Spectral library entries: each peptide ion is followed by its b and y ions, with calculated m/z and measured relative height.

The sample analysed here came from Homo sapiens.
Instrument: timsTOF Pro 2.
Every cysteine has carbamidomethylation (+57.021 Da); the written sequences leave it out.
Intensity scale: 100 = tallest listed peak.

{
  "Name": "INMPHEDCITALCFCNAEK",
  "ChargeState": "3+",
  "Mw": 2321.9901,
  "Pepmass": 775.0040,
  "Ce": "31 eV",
  "peaks": [[461.235, 56, "y4"], [464.686, 51, "y7²⁺"], [521.228, 43, "y8²⁺"], [555.739, 54, "b9²⁺"], [556.747, 63, "y9²⁺"], [606.263, 100, "b10²⁺"], [607.271, 47, "y10²⁺"], [621.266, 79, "y5"], [641.781, 54, "b11²⁺"], [768.334, 72, "y6"], [778.339, 66, "b13²⁺"], [928.365, 73, "y7"], [934.392, 47, "y15²⁺"], [997.387, 49, "b8"], [1024.428, 19, "b17²⁺"], [1041.449, 55, "y8"], [1088.950, 56, "b18²⁺"], [1110.471, 65, "b9"], [1112.486, 64, "y9"], [1211.518, 45, "b10"], [1213.534, 53, "y10"], [1282.555, 27, "b11"], [1395.640, 36, "b12"]]
}

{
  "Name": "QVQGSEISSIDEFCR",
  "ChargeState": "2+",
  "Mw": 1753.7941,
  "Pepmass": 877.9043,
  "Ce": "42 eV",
  "peaks": [[335.150, 21, "y2"], [356.193, 64, "b3"], [482.218, 38, "y3"], [500.246, 100, "b5"], [611.261, 73, "y4"], [629.289, 30, "b6"], [726.288, 36, "y5"], [742.373, 39, "b7"], [829.405, 14, "b8"], [839.372, 23, "y6"], [926.404, 40, "y7"], [1013.436, 65, "y8"], [1126.520, 27, "y9"], [1144.548, 17, "b11"], [1255.562, 25, "y10"], [1342.594, 11, "y11"], [1399.616, 37, "y12"], [1527.674, 3, "y13"]]
}

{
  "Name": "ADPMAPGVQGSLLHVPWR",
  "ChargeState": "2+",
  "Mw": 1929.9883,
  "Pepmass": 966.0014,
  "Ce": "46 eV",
  "peaks": [[361.198, 79, "y2"], [415.165, 62, "b4"], [458.251, 89, "y3"], [486.202, 100, "b5"], [557.319, 39, "y4"], [583.254, 60, "b6"], [867.403, 56, "b9"], [920.547, 44, "y7"], [1064.600, 73, "y9"], [1192.659, 60, "y10"], [1291.727, 48, "y11"], [1374.683, 53, "b14"], [1445.801, 21, "y13"]]
}

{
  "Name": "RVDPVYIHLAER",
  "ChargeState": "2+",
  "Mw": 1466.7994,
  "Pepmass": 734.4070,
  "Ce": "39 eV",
  "peaks": [[371.204, 100, "b3"], [488.283, 76, "y4"], [625.342, 45, "y5"], [738.426, 35, "y6"], [843.472, 46, "b7"], [901.489, 43, "y7"], [1097.610, 34, "y9"], [1293.695, 30, "b11"]]
}